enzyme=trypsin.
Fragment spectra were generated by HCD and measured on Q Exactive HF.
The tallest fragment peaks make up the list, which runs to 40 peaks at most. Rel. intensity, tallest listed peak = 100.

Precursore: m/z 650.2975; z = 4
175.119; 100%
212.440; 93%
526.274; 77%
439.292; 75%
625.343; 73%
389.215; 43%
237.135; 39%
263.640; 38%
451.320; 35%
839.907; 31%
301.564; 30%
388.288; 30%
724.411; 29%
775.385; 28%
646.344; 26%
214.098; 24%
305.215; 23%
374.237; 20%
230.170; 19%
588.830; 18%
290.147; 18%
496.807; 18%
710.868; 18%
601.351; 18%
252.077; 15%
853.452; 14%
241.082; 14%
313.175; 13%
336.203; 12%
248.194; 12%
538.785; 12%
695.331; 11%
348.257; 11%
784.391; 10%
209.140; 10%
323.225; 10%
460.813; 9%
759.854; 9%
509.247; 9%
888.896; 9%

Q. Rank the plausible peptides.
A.
  (+304.21)-S(+79.97)AK(+304.21)DS(+79.97)DDEEEVVHVDR 99%

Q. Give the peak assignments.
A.
y1 175.119
y4 526.274
b3-H3PO4++ 439.292
y5 625.343
y3 389.215
internal-VH 237.135
y4++ 263.640
y6 724.411
tag ion 305.215
y2 290.147
b4-H3PO4++ 496.807
y7 853.452
y5++ 313.175
internal-VVH 336.203
b7-H3PO4++ 695.331
internal-VH-CO 209.140
b8-H3PO4++ 759.854
y4-NH3 509.247
b10-H3PO4++ 888.896